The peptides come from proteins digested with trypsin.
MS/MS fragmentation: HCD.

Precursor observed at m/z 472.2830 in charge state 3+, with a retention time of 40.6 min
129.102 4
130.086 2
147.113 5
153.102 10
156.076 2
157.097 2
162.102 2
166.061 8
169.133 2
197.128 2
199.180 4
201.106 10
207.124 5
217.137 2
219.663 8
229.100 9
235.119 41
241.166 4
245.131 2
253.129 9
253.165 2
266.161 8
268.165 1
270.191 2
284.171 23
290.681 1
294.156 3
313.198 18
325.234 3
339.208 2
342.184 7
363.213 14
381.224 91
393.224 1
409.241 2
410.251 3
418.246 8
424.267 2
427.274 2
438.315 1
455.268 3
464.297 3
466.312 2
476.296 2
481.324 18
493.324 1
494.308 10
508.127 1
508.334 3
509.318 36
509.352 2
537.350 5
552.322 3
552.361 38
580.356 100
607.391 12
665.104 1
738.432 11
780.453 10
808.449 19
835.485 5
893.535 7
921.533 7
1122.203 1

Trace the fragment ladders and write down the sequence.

Precursor neutral mass is 1413.827 Da (m/z 472.2830, charge state 3+).

y series, read from the C-terminus, beginning at water plus a proton (19.018):
y1 147.113: +128.095 = K
y2 284.171: +137.058 = H
y3 381.224: +97.053 = P
y4 494.308: +113.084 = L/I
y5 607.391: +113.083 = L/I
y6 738.432: +131.041 = M
y7 835.485: +97.053 = P
The gap from the last y ion to the whole peptide (MH+) is 579.35, which corresponds to an unread stretch

Beginning at a proton (1.007), read the b ions from the N-terminus:
b? 157.097: +156.090 = possibly R, or G + V
b? 313.198: +156.101 = R
b? 410.251: +97.053 = P
b? 509.318: +99.067 = V
b? 580.356: +71.038 = A
b? 808.449: +228.093 = possibly D + L/I, or E + V, or M + P, or N + N
b? 921.533: +113.084 = L/I

Result: [156.090]RPVAPMLLPHK, incomplete where a mass is shown. L is written for L/I.

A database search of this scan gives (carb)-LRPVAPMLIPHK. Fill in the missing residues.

The gap of 156.090 is (carb)-L, calculated 156.090.
Whole peptide: calculated 1413.828 Da, measured 1413.827.

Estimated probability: 0.99
Interpreted peaks:
m/z 129.102: a1
m/z 130.086: y1-NH3
m/z 147.113: y1
m/z 157.097: b1
m/z 169.133: internal PV-CO
m/z 197.128: internal PV
m/z 201.106: internal PM-CO
m/z 207.124: internal PH-CO
m/z 217.137: internal ML-CO
m/z 229.100: internal PM
m/z 235.119: internal PH
m/z 245.131: internal ML
m/z 266.161: y2-H2O
m/z 268.165: internal PVA
m/z 284.171: y2
m/z 290.681: b5 2+
m/z 313.198: b2
m/z 339.208: b6 2+
m/z 342.184: internal PML
m/z 363.213: y3-H2O
m/z 381.224: y3
m/z 393.224: b3-NH3
m/z 410.251: b3
m/z 418.246: y7 2+
m/z 424.267: internal RPVA
m/z 455.268: internal PMLI
m/z 476.296: y4-H2O
m/z 481.324: a4
m/z 494.308: y4
m/z 509.318: b4
m/z 552.322: internal PMLIP
m/z 552.361: a5
m/z 580.356: b5
m/z 607.391: y5
m/z 738.432: y6
m/z 780.453: a7
m/z 808.449: b7
m/z 835.485: y7
m/z 893.535: a8
m/z 921.533: b8